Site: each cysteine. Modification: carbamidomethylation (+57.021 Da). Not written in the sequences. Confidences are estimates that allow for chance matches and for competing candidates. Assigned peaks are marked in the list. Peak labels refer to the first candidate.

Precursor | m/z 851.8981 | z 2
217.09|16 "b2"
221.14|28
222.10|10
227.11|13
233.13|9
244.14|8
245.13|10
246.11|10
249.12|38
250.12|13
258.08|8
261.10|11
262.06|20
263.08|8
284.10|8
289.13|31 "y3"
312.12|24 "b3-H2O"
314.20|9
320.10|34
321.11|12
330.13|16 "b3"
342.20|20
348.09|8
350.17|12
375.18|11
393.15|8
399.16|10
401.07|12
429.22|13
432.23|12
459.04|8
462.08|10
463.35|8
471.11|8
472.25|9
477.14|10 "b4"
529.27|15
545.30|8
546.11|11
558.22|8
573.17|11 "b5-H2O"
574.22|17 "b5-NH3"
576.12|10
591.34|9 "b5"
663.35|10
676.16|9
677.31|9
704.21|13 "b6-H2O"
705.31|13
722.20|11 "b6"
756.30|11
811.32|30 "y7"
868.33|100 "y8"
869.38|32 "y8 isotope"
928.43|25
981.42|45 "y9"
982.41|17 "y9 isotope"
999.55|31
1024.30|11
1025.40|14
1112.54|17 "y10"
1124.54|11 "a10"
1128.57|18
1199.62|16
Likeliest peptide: ESIFNMIGPYFDGGR
ID confidence: 0.99
Competing matches: none close
Modified residues: none | Chemical formula: C77H111N19O23S | Monoisotopic mass: 1701.7821 Da | Error: -0.3 ppm | Explained intensity: 40% | Bond coverage: 8 of 14 | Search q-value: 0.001 | Protein's organism: Bacillus subtilis | Precursor neutral mass: 1701.782 Da | Residues the ladder does not order: E1-S2, P9-D12, G13-R15

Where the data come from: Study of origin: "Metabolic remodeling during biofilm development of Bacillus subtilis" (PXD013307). This sample is of Bacillus subtilis subsp. subtilis NCIB 3610 = ATCC 6051 = DSM 10 origin. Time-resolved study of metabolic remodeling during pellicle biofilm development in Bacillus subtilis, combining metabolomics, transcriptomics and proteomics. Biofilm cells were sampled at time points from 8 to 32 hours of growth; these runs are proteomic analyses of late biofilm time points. Sample details: strain: NCIB 3610; material: pellicle biofilm cells; time: 28 h. Digestion protease: trypsin. Precursor fragmentation: HCD. MS2 resolution: low (0.5 m/z tolerance).